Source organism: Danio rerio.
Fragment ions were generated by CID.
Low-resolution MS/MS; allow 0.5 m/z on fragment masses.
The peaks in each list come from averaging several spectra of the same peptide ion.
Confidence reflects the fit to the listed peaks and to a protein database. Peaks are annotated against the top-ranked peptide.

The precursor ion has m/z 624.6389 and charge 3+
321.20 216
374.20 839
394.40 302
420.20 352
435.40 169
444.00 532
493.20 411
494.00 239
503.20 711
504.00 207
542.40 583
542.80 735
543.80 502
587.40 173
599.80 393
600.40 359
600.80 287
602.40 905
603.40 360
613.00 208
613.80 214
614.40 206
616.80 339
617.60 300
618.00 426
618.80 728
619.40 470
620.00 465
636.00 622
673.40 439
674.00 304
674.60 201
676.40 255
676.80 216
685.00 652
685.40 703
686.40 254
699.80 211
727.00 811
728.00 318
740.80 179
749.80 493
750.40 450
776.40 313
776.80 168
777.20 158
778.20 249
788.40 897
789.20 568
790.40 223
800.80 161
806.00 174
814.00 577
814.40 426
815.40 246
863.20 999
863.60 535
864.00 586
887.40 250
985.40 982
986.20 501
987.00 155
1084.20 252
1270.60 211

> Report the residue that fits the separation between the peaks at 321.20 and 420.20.
The distance between the peaks is 99.00, which fits the residue mass of valine (V), 99.07.

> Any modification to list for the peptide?
Yes. To be listed: acetylation on the N-terminus.

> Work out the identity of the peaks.
374.20 y(4) | 503.20 y(5) | 602.40 y(6) | 673.40 y(7) | 788.40 y(8) | 887.40 y(9) | 727.00 y(14)^2 | 776.40 y(15)^2 | 321.20 b(2) | 420.20 b(3) | 985.40 b(8) | 493.20 b(8)^2 | 542.80 b(9)^2 | 600.40 b(10)^2 | 1270.60 b(11) | 636.00 b(11)^2 | 685.40 b(12)^2 | 749.80 b(13)^2 | 778.20 b(14)^2 | 814.00 b(15)^2 | 863.60 b(16)^2 | 435.40 y(9)-H2O^2 | 676.40 b(12)-H2O^2 | 740.80 b(13)-H2O^2 | 618.80 parent-H2O^3 | 603.40 y(6) M+1

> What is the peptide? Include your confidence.
(ac)-DYVDHVDVVDAVEGAVK
P(correct): 0.99